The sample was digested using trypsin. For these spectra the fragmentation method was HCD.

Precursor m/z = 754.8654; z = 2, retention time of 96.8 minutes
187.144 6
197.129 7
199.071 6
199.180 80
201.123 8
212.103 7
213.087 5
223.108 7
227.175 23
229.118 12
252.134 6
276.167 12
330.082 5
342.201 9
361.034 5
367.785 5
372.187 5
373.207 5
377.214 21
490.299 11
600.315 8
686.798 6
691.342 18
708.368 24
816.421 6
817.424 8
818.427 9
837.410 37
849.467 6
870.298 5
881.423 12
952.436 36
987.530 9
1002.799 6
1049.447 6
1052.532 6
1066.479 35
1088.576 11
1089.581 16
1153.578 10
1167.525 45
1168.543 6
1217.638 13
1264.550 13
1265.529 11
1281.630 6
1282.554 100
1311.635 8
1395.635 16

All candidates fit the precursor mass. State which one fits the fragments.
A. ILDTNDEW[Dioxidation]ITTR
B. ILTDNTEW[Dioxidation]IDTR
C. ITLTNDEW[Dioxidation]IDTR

ILDTNDEW[Dioxidation]ITTR, option A. Per candidate, the matched b and y ions number 12 for A, 6 for B and 2 for C.

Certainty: fairly high, 90%
Peaks accounted for:
199.180  a2
201.123  int. LD-CO
227.175  b2
229.118  int. LD
276.167  y2
342.201  b3
377.214  y3
490.299  y4
691.342  y5-NH3
708.368  y5
837.410  y6
952.436  y7
1049.447  y8-NH3
1066.479  y8
1167.525  y9
1264.550  y10-H2O
1265.529  y10-NH3
1282.554  y10
1395.635  y11